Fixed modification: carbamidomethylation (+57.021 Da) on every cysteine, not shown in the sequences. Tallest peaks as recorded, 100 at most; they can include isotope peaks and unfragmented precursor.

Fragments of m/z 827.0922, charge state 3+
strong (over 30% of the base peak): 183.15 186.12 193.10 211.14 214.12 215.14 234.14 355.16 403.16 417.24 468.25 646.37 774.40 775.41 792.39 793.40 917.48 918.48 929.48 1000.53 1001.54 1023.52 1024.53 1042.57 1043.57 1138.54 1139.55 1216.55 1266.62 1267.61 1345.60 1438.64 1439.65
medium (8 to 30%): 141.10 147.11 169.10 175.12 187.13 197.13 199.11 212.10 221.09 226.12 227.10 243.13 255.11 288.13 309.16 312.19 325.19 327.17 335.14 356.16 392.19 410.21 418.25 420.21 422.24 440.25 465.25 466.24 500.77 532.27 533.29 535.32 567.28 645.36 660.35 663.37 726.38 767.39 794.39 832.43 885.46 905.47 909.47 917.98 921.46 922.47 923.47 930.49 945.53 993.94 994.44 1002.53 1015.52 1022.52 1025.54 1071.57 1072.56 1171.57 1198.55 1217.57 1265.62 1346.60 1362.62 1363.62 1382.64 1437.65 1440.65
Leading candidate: GYNPLTPPNLLQHEIPQTTMSK [90%]
Molecular formula: C110H175N29O34S
Monoisotopic mass: 2478.2577 Da
Cleavages seen: 9 of 21
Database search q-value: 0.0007
Species: Madurella mycetomatis
Residues the ladder does not order: G1-Y2, P4-T6, P7-E14, P16-Q17, T19-M20
Marked peaks:
147.11 → y1
234.14 → y2
466.24 → y4
567.28 → y5
792.39 → y7
905.47 → y8
917.48 → y16++
221.09 → b2
335.14 → b3
193.10 → a2
793.40 → y7 M+1
917.98 → y16++ M+1
918.48 → y16++ M+2

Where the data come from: Sample organism: Madurella mycetomatis. Sample details: strain: MM55; material: mycelia; treatment: iron limitation; time: 7 days; medium: iron-deplete yeast nitrogen base with glucose and glutamine, pH 6.5; extract: SDS lysate, FASP tryptic digest. Digestion of the proteins employed trypsin. The instrument was Q Exactive, and the fragmentation method was HCD.